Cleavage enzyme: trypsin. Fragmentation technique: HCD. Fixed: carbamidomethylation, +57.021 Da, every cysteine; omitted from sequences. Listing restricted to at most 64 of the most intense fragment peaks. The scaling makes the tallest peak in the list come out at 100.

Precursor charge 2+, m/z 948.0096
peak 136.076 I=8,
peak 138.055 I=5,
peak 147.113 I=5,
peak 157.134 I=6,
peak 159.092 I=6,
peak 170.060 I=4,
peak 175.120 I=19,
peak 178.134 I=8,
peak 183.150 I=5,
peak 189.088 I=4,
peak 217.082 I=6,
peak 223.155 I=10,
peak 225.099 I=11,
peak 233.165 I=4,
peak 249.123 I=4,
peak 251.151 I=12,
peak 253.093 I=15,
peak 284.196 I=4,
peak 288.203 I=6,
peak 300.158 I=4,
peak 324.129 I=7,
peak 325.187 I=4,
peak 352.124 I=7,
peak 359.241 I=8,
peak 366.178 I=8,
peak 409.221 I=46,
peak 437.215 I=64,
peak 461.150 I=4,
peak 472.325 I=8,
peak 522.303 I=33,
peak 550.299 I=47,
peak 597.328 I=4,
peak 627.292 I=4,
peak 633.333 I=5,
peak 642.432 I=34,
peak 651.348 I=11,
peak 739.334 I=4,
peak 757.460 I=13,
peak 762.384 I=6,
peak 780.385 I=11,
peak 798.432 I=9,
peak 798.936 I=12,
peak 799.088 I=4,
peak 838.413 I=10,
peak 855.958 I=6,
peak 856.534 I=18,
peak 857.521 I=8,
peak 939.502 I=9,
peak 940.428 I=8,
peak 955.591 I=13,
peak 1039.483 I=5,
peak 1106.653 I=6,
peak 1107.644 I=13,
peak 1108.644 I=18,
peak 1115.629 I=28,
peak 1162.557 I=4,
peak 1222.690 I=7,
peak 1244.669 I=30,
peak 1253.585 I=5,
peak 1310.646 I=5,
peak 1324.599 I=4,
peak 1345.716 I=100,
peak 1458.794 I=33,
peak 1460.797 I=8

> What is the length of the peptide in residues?
Number of residues: 17.

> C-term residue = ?
R = arginine.

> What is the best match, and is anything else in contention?
#1 LADHITECVVDAVLAIR (99%)

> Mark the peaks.
y12 1345.716, b4 437.215, b5 550.299, a4 409.221, y6 642.432, a5 522.303, y13 1458.794, y11 1244.669, y10 1115.629, y1 175.120, y8 856.534, internal DH 253.093, y9 955.591, y7 757.460, y14²⁺ isotope 798.936, internal HI 251.151, b7 780.385, internal DH-CO 225.099, b6 651.348, internal HI-CO 223.155, precursor-NH3²⁺ 939.502, y14²⁺ 798.432, y4 472.325, internal DHI 366.178, b8 940.428, y3 359.241, internal ADH 324.129, b7-H2O 762.384, y15²⁺ 855.958, y2 288.203, a2 157.134, b6-H2O 633.333, b9 1039.483, b11 1253.585, b11²⁺ 627.292, b3 300.158, internal AVL 284.196